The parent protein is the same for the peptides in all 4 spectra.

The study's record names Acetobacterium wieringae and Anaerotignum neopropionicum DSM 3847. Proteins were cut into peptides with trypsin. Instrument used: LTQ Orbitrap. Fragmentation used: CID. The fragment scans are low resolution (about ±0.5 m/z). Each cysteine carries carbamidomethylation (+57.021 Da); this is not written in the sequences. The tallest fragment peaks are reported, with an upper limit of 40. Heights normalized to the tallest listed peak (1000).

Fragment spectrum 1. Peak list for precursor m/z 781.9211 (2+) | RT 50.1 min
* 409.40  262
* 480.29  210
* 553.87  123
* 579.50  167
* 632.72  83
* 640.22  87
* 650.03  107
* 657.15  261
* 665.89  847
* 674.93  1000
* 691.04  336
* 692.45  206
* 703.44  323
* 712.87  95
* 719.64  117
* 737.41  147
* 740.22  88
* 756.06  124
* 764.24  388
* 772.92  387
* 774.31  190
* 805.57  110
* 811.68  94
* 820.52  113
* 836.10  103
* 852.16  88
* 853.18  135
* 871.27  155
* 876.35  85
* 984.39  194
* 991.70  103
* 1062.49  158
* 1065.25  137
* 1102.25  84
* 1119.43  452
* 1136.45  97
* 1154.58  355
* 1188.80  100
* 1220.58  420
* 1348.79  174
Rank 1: TIQTGADAIIVAMMK (confidence 0.99)
Peaks accounted for: 480.29: y4, 665.89: y13-H2O^2, 674.93: y13^2, 692.45: y6, 740.22: b8-H2O, 772.92: p-H2O^2, 805.57: y7, 871.27: b9, 876.35: y8, 984.39: b10, 991.70: y9, 1062.49: y10, 1119.43: y11, 1136.45: b12-H2O, 1154.58: b12, 1220.58: y12, 1348.79: y13

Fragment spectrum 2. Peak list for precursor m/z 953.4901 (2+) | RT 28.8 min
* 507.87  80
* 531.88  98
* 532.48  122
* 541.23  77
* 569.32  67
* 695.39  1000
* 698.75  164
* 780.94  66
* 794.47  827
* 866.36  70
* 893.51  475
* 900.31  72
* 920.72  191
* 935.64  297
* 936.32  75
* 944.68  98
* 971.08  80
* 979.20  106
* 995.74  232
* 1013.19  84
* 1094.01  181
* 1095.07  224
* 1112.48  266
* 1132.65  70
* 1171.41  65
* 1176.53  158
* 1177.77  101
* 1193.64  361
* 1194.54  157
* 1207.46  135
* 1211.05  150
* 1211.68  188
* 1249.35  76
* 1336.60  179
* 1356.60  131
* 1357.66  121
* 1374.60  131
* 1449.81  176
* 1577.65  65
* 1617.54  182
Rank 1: ITNGALENSIVVYNENR (confidence 0.99)
Peaks accounted for: 532.48: y4, 695.39: y5, 794.47: y6, 893.51: y7, 900.31: b9, 944.68: p-H2O^2, 995.74: b10-H2O, 1112.48: b11, 1193.64: b12-H2O, 1194.54: b12-H2O M+1, 1207.46: y10, 1211.68: b12, 1336.60: y11, 1356.60: b13-H2O, 1357.66: b13-H2O M+1, 1374.60: b13, 1449.81: y12, 1577.65: y14

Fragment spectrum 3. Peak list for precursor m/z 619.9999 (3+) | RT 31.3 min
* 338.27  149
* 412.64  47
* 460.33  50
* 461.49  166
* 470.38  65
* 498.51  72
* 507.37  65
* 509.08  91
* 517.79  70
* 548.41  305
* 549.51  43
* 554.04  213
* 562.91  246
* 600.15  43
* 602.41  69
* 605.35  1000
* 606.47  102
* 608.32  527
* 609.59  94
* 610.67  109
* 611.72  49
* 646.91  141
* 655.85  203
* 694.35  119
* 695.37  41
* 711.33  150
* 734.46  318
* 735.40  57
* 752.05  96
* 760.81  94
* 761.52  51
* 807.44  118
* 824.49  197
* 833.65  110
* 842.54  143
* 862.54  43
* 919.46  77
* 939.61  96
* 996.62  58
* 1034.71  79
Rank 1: QIRVDVLDGQEGPLYR (confidence 0.99)
Peaks accounted for: 338.27: y2, 460.33: y8^2, 461.49: b8-H2O^2, 470.38: b8^2, 517.79: y9^2, 548.41: y4, 549.51: y4 M+1, 554.04: b10-H2O^2, 562.91: b10^2, 605.35: y5, 606.47: y5 M+1, 646.91: b12-H2O^2, 655.85: b12^2, 694.35: b6-NH3, 695.37: b6-NH3 M+1, 711.33: b6, 734.46: y6, 735.40: y6 M+1, 752.05: b14-H2O^2, 760.81: b14^2, 807.44: b7-NH3, 824.49: b7, 833.65: b15-H2O^2, 842.54: b15^2, 862.54: y7, 919.46: y8, 939.61: b8, 996.62: b9, 1034.71: y9

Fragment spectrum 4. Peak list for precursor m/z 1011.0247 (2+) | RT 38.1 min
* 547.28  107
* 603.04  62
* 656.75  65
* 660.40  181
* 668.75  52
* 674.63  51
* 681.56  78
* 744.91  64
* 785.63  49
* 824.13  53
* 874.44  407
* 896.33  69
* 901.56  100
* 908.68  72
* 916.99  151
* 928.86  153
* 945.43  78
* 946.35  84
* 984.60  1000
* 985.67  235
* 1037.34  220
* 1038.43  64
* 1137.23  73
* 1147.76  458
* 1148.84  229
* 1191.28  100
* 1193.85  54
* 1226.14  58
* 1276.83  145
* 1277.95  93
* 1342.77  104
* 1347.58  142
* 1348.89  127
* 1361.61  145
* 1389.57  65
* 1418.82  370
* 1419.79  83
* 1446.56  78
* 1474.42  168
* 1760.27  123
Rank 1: EFVQVAAEYPQVIDAVSR (confidence 0.99)
Peaks accounted for: 547.28: y5, 660.40: y6, 874.44: b8, 946.35: y17^2, 984.60: y9, 985.67: y9 M+1, 1037.34: b9, 1038.43: b9 M+1, 1147.76: y10, 1148.84: y10 M+1, 1276.83: y11, 1277.95: y11 M+1, 1347.58: y12, 1361.61: b12, 1418.82: y13, 1419.79: y13 M+1

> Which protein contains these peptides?
R-phenyllactate dehydratase beta subunit (fldC, A0A136WEH2, Anaerotignum neopropionicum).

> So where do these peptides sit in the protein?
ITNGALENSIVVYNENR (156-172), EFVQVAAEYPQVIDAVSR (177-194), QIRVDVLDGQEGPLYR (267-282), TIQTGADAIIVAMMK (311-325).

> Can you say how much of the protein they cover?
Coverage = 66/374 residues = 18%.